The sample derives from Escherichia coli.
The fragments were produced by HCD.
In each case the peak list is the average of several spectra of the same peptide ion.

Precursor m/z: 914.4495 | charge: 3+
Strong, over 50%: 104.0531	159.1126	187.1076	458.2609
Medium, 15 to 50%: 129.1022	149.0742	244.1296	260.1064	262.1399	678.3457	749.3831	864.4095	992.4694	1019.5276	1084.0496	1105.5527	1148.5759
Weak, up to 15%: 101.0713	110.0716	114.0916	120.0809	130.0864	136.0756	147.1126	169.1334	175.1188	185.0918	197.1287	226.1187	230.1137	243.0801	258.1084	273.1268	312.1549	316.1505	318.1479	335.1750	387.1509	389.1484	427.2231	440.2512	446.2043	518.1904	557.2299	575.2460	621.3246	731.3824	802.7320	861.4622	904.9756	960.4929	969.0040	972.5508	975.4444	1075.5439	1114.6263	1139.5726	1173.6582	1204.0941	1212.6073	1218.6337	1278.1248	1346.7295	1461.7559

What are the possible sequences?
SVMQEETQSFLDKLIQDAGYPVDK
P(correct): 99%
Other candidates: n/a

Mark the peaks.
147.1126 y1+ | 262.1399 y2+ | 458.2609 y4+ | 621.3246 y5+ | 678.3457 y6+ | 749.3831 y7+ | 864.4095 y8+ | 992.4694 y9+ | 1105.5527 y10+ | 1218.6337 y11+ | 1346.7295 y12+ | 1461.7559 y13+ | 731.3824 y13++ | 861.4622 y15++ | 904.9756 y16++ | 969.0040 y17++ | 1019.5276 y18++ | 1084.0496 y19++ | 1148.5759 y20++ | 1212.6073 y21++ | 1278.1248 y22++ | 187.1076 b2+ | 318.1479 b3+ | 446.2043 b4+ | 575.2460 b5+ | 129.1022 y1-H2O+ | 130.0864 y1-NH3+ | 244.1296 y2-H2O+ | 440.2512 y4-H2O+ | 975.4444 y9-NH3+ | 960.4929 y17-NH3++ | 1075.5439 y19-NH3++ | 1139.5726 y20-H2O++ | 1204.0941 y21-NH3++ | 159.1126 a2+ | 169.1334 internal PV-CO | 197.1287 internal PV | 230.1137 internal TQ | 258.1084 internal QE | 260.1064 internal MQ | 312.1549 internal PVD | 387.1509 internal QEE | 389.1484 internal MQE | 518.1904 internal MQEE | 101.0713 immonium Q | 104.0531 immonium M | 120.0809 immonium F | 136.0756 immonium Y

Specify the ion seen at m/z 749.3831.
Identity of m/z 749.3831: y7+ - the last 7 residues (AGYPVDK), charge 1+.

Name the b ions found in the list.
b2, b3, b4 and b5.

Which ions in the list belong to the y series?
y1, y2, y4, y5, y6, y7, y8, y9, y10, y11, y12, y13, y15, y16, y17, y18, y19, y20, y21 and y22.